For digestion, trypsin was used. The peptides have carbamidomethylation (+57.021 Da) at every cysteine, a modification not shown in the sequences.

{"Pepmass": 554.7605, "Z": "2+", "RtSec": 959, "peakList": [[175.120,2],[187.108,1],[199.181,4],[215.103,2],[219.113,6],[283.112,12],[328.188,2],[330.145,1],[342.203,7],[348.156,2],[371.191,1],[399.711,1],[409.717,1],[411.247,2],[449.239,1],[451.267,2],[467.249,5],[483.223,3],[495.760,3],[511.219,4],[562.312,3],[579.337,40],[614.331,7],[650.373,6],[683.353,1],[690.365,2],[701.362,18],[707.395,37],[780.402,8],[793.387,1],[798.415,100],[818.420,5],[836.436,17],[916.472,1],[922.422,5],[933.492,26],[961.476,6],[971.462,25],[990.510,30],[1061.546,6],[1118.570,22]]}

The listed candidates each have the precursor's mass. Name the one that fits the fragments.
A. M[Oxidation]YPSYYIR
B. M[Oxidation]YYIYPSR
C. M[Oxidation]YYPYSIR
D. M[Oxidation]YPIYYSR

Answer: A
For the b and y ions, the match counts are 7 for A, 4 for B, 4 for C and 5 for D.

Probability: 0.99
Peak labels: y6 at 798.415, y5 at 701.362, a2 at 283.112, y6-18 at 780.402, y4 at 614.331, y7 at 961.476, int YPSY at 511.219, y1 at 175.120, int YPS at 348.156, y3 at 451.267, int YPS-18 at 330.145, y5-18 at 683.353, y6^2 at 399.711
Further peaks fit a co-eluting peptide: ILDVVGAGPEGAPAHVR [z=3] - b3 at 342.203, y3 at 411.247, y5 at 579.337, y6 at 650.373, y7 at 707.395, y8 at 836.436, y9 at 933.492, y10 at 990.510, y11 at 1061.546, y12 at 1118.570